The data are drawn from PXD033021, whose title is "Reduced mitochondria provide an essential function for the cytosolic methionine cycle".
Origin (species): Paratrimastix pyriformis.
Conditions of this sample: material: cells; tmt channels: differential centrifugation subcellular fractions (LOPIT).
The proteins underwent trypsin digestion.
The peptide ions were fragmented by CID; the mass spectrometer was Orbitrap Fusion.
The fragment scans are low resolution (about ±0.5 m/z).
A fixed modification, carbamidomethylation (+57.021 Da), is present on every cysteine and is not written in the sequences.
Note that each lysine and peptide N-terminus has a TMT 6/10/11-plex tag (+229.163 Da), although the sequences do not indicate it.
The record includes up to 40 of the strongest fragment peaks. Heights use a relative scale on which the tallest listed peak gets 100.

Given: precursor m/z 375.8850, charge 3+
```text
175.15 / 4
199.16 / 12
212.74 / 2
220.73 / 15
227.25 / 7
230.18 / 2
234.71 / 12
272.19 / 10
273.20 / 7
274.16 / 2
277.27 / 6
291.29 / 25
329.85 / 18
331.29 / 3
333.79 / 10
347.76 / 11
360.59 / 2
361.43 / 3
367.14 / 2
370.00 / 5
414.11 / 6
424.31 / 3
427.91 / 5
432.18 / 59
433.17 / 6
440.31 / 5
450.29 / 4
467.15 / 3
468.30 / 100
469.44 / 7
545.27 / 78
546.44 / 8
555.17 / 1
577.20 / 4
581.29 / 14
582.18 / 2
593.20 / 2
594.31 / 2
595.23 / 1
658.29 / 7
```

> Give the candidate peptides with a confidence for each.
THIICPR, 99%

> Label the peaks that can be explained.
175.15 -> y1; 272.19 -> y2; 432.18 -> y3; 545.27 -> y4; 658.29 -> y5; 329.85 -> y5++; 331.29 -> b1; 468.30 -> b2; 234.71 -> b2++; 581.29 -> b3; 291.29 -> b3++; 347.76 -> b4++; 427.91 -> b5++; 450.29 -> b2-H2O; 440.31 -> a2; 433.17 -> y3 isotope; 469.44 -> b2 isotope; 546.44 -> y4 isotope; 582.18 -> b3 isotope

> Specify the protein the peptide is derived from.
Ribosomal protein L37 (PAPYR_5387, A0ABQ8UJ75), residues 15 to 21.

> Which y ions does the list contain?
y1, y2, y3, y4 and y5.